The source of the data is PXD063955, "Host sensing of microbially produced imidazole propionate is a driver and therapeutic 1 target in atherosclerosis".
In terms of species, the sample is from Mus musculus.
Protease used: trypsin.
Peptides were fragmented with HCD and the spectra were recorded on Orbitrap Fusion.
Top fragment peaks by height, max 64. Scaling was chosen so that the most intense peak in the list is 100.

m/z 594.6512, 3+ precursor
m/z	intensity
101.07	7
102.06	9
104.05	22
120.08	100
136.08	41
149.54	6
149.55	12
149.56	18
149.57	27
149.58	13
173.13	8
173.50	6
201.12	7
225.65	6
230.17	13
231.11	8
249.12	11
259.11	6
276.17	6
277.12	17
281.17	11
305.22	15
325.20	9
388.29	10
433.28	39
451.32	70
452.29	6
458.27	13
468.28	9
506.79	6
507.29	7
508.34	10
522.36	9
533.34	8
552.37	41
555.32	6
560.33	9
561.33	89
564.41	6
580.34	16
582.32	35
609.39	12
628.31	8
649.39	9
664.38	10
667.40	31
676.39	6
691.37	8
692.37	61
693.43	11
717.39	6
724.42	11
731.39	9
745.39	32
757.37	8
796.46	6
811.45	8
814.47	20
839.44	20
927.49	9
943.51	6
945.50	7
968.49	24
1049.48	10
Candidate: [TMTpro]-QQMFEFDTK[TMTpro], confident
Elemental formula: C68[13C]14H126N14[15N]4O23S; Share of listed intensity explained: 58%; Bond coverage: 8 of 8; Organism: Mus musculus; Precursor neutral mass: 1780.932 Da
Assignments:
* 101.07 = Imm-Q
* 102.06 = Imm-E
* 104.05 = Imm-M
* 120.08 = Imm-F
* 249.12 = FE-CO internal
* 259.11 = FE-H2O internal
* 277.12 = FE internal
* 305.22 = cleaved tag
* 325.20 = y3-H2O²⁺
* 433.28 = b1
* 451.32 = y1
* 533.34 = a2
* 552.37 = y2
* 561.33 = b2
* 649.39 = y3-H2O
* 664.38 = a3
* 667.40 = y3
* 692.37 = b3
* 796.46 = y4-H2O
* 811.45 = a4
* 814.47 = y4
* 839.44 = b4
* 943.51 = y5
* 968.49 = b5